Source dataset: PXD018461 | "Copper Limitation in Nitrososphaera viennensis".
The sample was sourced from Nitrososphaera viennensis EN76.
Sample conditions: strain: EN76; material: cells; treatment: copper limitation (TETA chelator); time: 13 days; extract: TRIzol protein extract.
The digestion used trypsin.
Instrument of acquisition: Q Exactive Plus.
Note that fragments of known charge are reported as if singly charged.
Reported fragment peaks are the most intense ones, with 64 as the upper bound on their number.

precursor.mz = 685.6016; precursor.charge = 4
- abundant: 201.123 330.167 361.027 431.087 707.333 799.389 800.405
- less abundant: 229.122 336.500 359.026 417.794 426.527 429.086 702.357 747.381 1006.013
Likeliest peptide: TVEVATKENAVAIAHGC(cam)TGKGNDQIR (prob. 0.60)
Peak assignments: 702.357 [y6]; 707.333 [y13(2+)]; 799.389 [y15(2+)]; 747.381 [y21(3+)]; 201.123 [b2]; 330.167 [b3]